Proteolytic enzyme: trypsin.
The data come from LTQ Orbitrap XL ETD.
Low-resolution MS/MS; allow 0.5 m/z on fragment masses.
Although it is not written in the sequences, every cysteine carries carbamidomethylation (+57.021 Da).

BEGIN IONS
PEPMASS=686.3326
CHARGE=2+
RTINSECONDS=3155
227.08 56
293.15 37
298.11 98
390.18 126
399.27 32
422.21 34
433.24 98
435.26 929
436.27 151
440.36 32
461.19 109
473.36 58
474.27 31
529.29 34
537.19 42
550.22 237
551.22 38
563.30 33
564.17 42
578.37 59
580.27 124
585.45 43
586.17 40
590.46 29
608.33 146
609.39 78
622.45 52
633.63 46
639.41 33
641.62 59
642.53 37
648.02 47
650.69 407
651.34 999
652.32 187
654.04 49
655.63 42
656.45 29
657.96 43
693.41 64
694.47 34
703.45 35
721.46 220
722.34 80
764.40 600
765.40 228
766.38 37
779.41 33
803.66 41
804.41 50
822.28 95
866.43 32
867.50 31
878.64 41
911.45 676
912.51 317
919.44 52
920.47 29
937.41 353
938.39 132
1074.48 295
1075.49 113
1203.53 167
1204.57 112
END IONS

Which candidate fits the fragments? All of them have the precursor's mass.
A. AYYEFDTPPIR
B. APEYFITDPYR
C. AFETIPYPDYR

Final answer: B, APEYFITDPYR. Matching the b and y ions to the spectrum gives 1 for A, 14 for B and 4 for C.

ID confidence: 99%
Explained peaks: 298.11 = b3+ | 433.24 = a4+ | 435.26 = y3+ | 436.27 = y3+ 13C | 461.19 = b4+ | 550.22 = y4+ | 551.22 = y4+ 13C | 580.27 = a5+ | 608.33 = b5+ | 609.39 = b5+ 13C | 650.69 = y10++ | 651.34 = y5+ | 652.32 = y5+ 13C | 693.41 = a6+ | 703.45 = b6-H2O+ | 721.46 = b6+ | 722.34 = b6+ 13C | 764.40 = y6+ | 765.40 = y6+ 13C | 804.41 = b7-H2O+ | 822.28 = b7+ | 911.45 = y7+ | 912.51 = y7+ 13C | 919.44 = b8-H2O+ | 920.47 = b8-H2O+ 13C | 937.41 = b8+ | 938.39 = b8+ 13C | 1074.48 = y8+ | 1075.49 = y8+ 13C | 1203.53 = y9+ | 1204.57 = y9+ 13C